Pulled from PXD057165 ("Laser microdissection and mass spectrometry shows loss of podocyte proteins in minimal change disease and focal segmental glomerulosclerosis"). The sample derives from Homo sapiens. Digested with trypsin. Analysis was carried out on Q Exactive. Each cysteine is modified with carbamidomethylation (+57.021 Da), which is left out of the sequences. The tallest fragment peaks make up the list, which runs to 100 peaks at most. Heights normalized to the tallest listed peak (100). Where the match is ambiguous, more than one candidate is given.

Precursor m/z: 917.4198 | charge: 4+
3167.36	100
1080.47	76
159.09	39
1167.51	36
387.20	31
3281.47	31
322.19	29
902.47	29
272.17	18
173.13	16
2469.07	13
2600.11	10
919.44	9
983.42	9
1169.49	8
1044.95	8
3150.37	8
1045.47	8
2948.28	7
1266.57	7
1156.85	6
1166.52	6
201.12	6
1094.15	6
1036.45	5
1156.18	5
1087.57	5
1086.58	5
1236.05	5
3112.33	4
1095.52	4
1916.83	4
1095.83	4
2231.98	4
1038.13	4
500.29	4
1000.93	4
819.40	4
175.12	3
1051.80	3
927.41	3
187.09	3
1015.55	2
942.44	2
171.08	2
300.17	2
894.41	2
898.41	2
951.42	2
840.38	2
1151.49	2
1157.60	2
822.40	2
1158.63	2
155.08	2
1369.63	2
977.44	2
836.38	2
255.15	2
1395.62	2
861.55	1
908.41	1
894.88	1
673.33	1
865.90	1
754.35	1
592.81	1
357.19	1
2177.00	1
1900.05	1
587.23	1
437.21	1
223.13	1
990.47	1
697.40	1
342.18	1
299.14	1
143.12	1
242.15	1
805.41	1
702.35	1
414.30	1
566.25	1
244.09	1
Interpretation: SLWIGYSFLMHTAAGDEGGGQSLVSPGSCLEDFR + a sodium ion in place of a proton (+21.982 Da) (site open) - 0.90
Precursor neutral mass: 3665.650 Da
Fragment assignments:
internal-PG 155.08
W immonium 159.09
a2 173.13
y1 175.12
b2 201.12
internal-AGD 244.09
internal-LW-28 272.17
internal-LW 300.17
y2 322.19
internal-WIG 357.19
b3 387.20
y3 437.21
b4 500.29
y4 566.25
b17(2+) 951.42
y8 983.42
y20(2+) 1044.95
y9 1080.47
y31(3+) 1094.15
y32(3+) 1156.18
y10 1167.51
y11 1266.57
y18 1916.83
y24 2469.07
y25 2600.11
y30-17 3150.37
y30 3167.36